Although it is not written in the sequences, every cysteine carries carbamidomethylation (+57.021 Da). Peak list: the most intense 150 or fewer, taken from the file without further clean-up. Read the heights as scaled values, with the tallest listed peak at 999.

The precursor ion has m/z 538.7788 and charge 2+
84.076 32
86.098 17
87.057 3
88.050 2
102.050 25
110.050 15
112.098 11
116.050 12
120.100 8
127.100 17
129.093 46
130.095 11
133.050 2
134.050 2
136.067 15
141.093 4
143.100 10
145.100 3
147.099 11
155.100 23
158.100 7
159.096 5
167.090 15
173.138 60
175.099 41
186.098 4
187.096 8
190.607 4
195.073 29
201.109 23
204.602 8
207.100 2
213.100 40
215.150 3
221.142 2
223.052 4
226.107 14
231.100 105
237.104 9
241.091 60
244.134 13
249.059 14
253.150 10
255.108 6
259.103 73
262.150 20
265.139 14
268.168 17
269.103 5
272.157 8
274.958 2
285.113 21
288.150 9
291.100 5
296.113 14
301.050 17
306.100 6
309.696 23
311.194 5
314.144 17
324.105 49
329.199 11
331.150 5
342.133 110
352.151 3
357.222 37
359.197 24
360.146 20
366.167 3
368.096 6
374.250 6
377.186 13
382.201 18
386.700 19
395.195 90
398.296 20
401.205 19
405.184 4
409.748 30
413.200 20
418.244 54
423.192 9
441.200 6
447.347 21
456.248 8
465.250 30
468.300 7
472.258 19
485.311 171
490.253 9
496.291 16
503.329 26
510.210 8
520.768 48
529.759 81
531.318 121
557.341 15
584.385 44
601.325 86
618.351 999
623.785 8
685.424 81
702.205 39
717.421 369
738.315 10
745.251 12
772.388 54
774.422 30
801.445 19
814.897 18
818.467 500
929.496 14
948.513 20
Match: EETVSLRKD, probability 99%
Mods: none
Molecular formula: C44H77N13O18
Precursor mass error: -7.3 ppm
Intensity explained: 57%
Backbone bonds with an ion: 6 of 8
From protein: Proteasome subunit beta type-1 (PSMB1, P20618)
Location: 233-241
Protein's organism: Homo sapiens
Measured neutral mass: 1075.543 Da
Order not fixed by the main ion series: R7-K8
Marked peaks: {"86.098": "Imm-L/I", "231.100": "a2", "342.133": "b3-H2O", "357.222": "internal SLR", "360.146": "b3", "401.205": "y3-NH3", "409.748": "y7++", "418.244": "y3", "441.200": "b4-H2O", "465.250": "y8-H2O++", "472.258": "b8++", "531.318": "y4", "601.325": "y5-NH3", "618.351": "y5", "717.421": "y6", "801.445": "y7-NH3", "818.467": "y7", "929.496": "y8-H2O"}

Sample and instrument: Source organism: Homo sapiens. Sample conditions: material: skin tissue, formalin-fixed paraffin-embedded, laser-capture microdissected; clinical group: cutaneous squamous cell carcinoma tumor. The proteins were cleaved with trypsin. Spectra were acquired on LTQ Orbitrap.